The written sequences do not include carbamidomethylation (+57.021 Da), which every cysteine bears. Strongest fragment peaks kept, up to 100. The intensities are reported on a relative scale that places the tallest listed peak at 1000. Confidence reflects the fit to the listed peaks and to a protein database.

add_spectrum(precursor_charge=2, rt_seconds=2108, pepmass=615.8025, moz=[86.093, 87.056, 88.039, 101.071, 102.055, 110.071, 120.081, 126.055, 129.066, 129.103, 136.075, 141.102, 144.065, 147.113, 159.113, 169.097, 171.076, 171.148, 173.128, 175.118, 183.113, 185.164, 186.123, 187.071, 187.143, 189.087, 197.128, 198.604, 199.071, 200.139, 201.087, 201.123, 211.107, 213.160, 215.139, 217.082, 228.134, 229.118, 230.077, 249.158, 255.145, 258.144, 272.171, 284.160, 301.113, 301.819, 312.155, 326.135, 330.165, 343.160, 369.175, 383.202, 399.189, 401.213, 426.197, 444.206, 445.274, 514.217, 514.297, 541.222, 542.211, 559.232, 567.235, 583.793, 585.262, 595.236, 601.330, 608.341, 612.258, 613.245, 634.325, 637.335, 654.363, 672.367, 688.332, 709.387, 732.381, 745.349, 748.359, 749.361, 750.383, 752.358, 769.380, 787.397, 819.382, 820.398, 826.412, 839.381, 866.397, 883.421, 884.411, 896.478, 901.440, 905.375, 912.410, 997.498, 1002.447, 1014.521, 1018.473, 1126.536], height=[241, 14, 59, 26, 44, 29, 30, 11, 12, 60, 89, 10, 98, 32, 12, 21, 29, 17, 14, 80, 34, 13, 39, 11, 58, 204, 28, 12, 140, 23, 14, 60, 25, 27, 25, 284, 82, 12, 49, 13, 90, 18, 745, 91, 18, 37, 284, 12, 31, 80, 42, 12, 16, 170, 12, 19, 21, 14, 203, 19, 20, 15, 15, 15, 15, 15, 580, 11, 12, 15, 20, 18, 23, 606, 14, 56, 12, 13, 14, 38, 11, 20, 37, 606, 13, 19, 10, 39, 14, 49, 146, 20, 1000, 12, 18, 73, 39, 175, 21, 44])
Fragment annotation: y8 = 901.440, y2 = 272.171, y6 = 672.367, y7 = 787.397, y5 = 601.330, b2 = 217.082, b3-H2O = 312.155, a2 = 189.087, y4 = 514.297, y9 = 1014.521, y3 = 401.213, y8-NH3 = 884.411, b2-H2O = 199.071, y2-NH3 = 255.145, int. LN = 228.134, y1 = 175.118, int. LND = 343.160, y9-NH3 = 997.498, int. SL = 201.123, a1 = 88.039, int. TL-CO = 187.143, int. ND = 230.077, y8-H2O = 883.421, imm E = 102.055, y7-H2O = 769.380, int. SL-H2O = 183.113, b3 = 330.165, int. TL-H2O = 197.128, int. TL = 215.139, int. LN-CO = 200.139, y6-H2O = 654.363, b5-NH3 = 542.211, b5-H2O = 541.222, b4 = 444.206, int. NDA = 301.113, b6-NH3 = 613.245, b5 = 559.232, int. SL-CO = 173.128, imm N = 87.056, y3-H2O = 383.202, b6-H2O = 612.258, b4-H2O = 426.197, int. DA = 187.071
Proposed peptides:
  DTLNDASLEPR - 0.99
Mods: none
Molecular formula: C50H83N15O21
Mass error: +1.3 ppm
Share of listed intensity explained: 79%
Bonds covered: 9 of 10
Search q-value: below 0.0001
Source protein: DEAD/DEAH box helicase (SMACR_01134, A0A8S8ZM46)
Residues: 982-992
Residues whose order the peaks leave open: D1-T2
Likely co-fragmented peptide: YRAEVEAESVTYGIQK (3+), giving y1 = 147.113, y4 = 445.274, y5 = 608.341, y6 = 709.387, b6 = 748.359

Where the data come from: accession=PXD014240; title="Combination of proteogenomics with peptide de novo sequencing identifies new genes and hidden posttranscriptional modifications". The analysed material came from Sordaria macrospora. Sample details: strain: R19027 (wild type); genotype: wild type; genome: PRJNA391581; material: mycelium; time: 7 days; medium: BMM liquid medium; method: trypsin digestion, pH 8. The sample was digested using trypsin.